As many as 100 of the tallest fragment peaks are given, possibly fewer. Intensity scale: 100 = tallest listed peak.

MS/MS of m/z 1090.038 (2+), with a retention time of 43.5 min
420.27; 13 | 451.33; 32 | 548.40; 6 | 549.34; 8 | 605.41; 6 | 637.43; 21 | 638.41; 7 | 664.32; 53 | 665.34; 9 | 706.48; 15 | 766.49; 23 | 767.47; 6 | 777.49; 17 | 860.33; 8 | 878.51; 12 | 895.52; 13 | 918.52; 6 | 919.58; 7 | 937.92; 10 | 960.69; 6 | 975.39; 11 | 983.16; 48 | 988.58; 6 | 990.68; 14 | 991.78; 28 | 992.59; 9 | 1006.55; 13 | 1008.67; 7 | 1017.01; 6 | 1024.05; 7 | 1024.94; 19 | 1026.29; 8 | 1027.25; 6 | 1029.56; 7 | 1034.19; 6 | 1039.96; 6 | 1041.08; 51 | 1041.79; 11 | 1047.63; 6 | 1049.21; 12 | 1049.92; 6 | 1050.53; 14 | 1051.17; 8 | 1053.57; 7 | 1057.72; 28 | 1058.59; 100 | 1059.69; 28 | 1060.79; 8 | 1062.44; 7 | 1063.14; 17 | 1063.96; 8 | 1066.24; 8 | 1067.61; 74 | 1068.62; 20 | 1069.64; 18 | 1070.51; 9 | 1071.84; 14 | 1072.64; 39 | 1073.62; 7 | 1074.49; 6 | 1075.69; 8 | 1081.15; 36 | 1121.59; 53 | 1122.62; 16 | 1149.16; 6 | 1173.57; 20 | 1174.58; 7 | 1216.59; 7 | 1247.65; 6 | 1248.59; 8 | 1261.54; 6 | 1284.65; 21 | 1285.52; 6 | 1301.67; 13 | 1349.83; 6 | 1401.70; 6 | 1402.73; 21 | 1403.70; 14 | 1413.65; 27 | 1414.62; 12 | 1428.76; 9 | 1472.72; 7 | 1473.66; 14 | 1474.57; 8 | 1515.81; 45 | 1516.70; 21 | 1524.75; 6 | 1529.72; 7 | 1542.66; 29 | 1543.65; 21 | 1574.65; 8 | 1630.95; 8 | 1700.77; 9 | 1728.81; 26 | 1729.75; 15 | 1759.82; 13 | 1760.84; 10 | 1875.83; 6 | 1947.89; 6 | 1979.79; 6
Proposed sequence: [TMTpro]-DEDLTQDYEEWK[TMTpro]
Probability: 99%
Calculated monoisotopic mass: 2178.0614 Da
Backbone bonds with an ion: 11 of 11
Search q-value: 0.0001
Protein: Origin recognition complex subunit 6 (ORC6, Q9Y5N6)
Position in protein: 225-236
Fragment assignments:
451.33: y1 +K[TMTpro]
637.43: y2 +W
766.49: y3 +E
895.52: y4 +E
1058.59: y5 +Y
1173.57: y6 +D
1301.67: y7 +Q
1402.73: y8 +T
1515.81: y9 +L
1630.95: y10 +D
1759.82: y11 +E
420.27: b1 +[TMTpro]-D
549.34: b2 +E
664.32: b3 +D
777.49: b4 +L
878.51: b5 +T
1006.55: b6 +Q
1121.59: b7 +D
1284.65: b8 +Y
1413.65: b9 +E
1542.66: b10 +E
1728.81: b11 +W
988.58: b6-H2O
1524.75: b10-H2O
1700.77: a11
1081.15: prec-H2O++
638.41: y2 isotope
665.34: b3 isotope
767.47: y3 isotope
1059.69: y5 isotope
1122.62: b7 isotope
1174.58: y6 isotope
1285.52: b8 isotope
1403.70: y8 isotope
1414.62: b9 isotope
1516.70: y9 isotope
1543.65: b10 isotope
1729.75: b11 isotope
1760.84: y11 isotope

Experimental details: Taxonomy: Homo sapiens. Experimental condition: strain: HEK293T; material: cultured cells; extract: AHA-labelled newly synthesized proteins, streptavidin enrichment. Digestion of the proteins employed trypsin. Instrument used: Orbitrap Fusion Lumos. Fragmentation used: CID. Fragment tolerance: 0.5 m/z.